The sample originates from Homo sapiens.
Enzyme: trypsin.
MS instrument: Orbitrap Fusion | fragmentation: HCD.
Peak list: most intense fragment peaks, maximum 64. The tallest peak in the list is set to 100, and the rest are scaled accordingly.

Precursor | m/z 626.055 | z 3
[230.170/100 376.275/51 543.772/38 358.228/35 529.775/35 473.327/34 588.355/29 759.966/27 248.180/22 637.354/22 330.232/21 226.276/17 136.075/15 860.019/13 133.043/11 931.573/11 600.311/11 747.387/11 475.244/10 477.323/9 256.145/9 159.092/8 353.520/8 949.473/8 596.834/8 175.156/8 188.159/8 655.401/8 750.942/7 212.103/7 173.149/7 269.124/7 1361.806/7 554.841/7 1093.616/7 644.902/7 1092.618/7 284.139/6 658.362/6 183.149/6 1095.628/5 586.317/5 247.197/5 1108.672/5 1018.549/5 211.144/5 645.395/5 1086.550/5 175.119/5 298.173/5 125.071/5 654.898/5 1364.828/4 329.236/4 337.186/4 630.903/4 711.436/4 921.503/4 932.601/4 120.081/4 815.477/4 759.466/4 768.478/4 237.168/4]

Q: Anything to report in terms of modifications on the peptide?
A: Yes. The peptide carries the following: a TMT 6/10/11-plex tag on the N-terminus, a TMT 6/10/11-plex tag on K7 and a TMT 6/10/11-plex tag on K10.

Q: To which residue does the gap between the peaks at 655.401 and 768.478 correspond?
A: Gap 113.077: leucine or isoleucine (L/I), residue mass 113.084.

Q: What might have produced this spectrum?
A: [+229.1629]-QPLSIYK[+229.1629]PDK[+229.1629] (high, 99%)

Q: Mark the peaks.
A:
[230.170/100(tag ion) 376.275/51(y1) 543.772/38(?) 358.228/35(b1) 529.775/35(?) 473.327/34(?) 588.355/29(y3) 759.966/27(y9++) 248.180/22(?) 637.354/22(?) 330.232/21(a1) 226.276/17(?) 136.075/15(Imm-Y) 860.019/13(?) 133.043/11(?) 931.573/11(int PLSIYK[+229.1629]) 600.311/11(?) 747.387/11(?) 475.244/10(?) 477.323/9(?) 256.145/9(?) 159.092/8(?) 353.520/8(?) 949.473/8(?) 596.834/8(?) 175.156/8(?) 188.159/8(?) 655.401/8(b4) 750.942/7(b9++) 212.103/7(?) 173.149/7(?) 269.124/7(?) 1361.806/7(?) 554.841/7(y5++) 1093.616/7(?) 644.902/7(b7++) 1092.618/7(?) 284.139/6(?) 658.362/6(?) 183.149/6(?) 1095.628/5(?) 586.317/5(?) 247.197/5(?) 1108.672/5(y5) 1018.549/5(?) 211.144/5(?) 645.395/5(?) 1086.550/5(?) 175.119/5(?) 298.173/5(int PLS) 125.071/5(?) 654.898/5(y7++) 1364.828/4(?) 329.236/4(?) 337.186/4(?) 630.903/4(?) 711.436/4(y8++) 921.503/4(?) 932.601/4(?) 120.081/4(?) 815.477/4(?) 759.466/4(?) 768.478/4(b5) 237.168/4(?)]

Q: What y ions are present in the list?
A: y1, y3, y5, y7, y8 and y9.

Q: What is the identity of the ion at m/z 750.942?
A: m/z 750.942: b9++, the first 9 residues (QPLSIYKPD), charge 2+.

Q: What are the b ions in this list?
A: b1, b4, b5, b7 and b9.

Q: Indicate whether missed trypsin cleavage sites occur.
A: Zero missed sites.